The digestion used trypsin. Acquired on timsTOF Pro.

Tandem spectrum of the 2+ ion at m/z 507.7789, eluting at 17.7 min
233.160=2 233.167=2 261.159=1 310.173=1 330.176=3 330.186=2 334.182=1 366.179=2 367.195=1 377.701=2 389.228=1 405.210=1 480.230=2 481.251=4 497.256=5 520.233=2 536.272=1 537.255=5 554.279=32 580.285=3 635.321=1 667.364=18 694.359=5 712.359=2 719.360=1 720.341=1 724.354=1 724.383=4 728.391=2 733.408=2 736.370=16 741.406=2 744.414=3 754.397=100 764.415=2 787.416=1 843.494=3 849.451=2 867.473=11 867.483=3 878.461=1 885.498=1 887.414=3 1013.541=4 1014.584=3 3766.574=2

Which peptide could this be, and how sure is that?
FISLGNHAR (0.99)

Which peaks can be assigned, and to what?
497.256  y4
554.279  y5 +G
667.364  y6 +L
334.182  y6^2
754.397  y7 +S
377.701  y7^2
867.483  y8 +I
261.159  b2 +FI
480.230  y4-NH3
537.255  y5-NH3
330.186  b3-H2O
233.167  a2

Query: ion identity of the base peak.
m/z 754.397 = y7; the last 7 residues (SLGNHAR), charge 1+.

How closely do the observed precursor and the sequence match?
theoretical_mz=507.7776; error=+2.5 ppm.

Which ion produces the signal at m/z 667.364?
m/z 667.364, ion y6, the last 6 residues (LGNHAR), charge 1+.

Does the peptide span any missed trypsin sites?
No missed cleavages.